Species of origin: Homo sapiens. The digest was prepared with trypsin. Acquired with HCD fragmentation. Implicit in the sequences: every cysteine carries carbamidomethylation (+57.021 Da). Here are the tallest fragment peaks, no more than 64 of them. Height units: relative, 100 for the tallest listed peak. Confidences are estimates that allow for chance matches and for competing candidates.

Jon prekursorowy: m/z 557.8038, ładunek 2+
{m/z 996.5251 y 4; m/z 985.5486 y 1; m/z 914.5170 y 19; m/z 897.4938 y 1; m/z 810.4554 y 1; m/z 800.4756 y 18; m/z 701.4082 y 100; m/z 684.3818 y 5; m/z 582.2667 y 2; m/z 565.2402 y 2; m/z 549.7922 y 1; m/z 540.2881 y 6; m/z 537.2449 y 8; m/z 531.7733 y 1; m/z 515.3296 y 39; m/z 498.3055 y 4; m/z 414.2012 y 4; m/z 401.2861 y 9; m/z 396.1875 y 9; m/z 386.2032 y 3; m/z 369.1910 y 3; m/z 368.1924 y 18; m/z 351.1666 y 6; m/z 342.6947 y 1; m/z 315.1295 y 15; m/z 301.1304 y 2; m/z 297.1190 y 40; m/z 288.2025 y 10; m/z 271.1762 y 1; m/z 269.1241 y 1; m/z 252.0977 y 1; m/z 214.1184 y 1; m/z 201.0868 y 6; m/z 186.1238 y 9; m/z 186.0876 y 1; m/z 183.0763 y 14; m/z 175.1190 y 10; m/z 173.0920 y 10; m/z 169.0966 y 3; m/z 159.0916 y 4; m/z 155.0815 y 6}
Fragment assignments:
| m/z | ion |
|---|---|
| 175.1190 | y1 +R |
| 288.2025 | y2 +L |
| 401.2861 | y3 +L |
| 515.3296 | y4 +N |
| 701.4082 | y5 +W |
| 800.4756 | y6 +V |
| 914.5170 | y7 +N |
| 985.5486 | y8 +A |
| 201.0868 | b2 +EA |
| 315.1295 | b3 +N |
| 414.2012 | b4 +V |
| 271.1762 | y2-NH3 |
| 498.3055 | y4-NH3 |
| 684.3818 | y5-NH3 |
| 342.6947 | y5-NH3^2 |
| 897.4938 | y7-NH3 |
| 183.0763 | b2-H2O |
| 297.1190 | b3-H2O |
| 396.1875 | b4-H2O |
| 582.2667 | b5-H2O |
| 173.0920 | a2 |
| 386.2032 | a4 |
| 186.0876 | int. AN |
| 186.1238 | int. NV-CO |
| 214.1184 | int. NV |
| 301.1304 | int. WN |
| 159.0916 | imm(W) |
Proposed peptide: EANVWNLLR
Conf.: secure
Could also be: none found
Mods: none
Chemical formula: C50H79N15O14
Monoisotopic mass: 1113.5931 Da
Precursor mass error: -0.0 ppm
Explained intensity: 85%
Backbone bonds with an ion: 8 of 8
Source protein: Melanoma-associated antigen E2 (MAGEE2, Q8TD90)
Location: 420-428
Organism: Homo sapiens
Measured neutral mass: 1113.593 Da
Order not fixed by the main ion series: none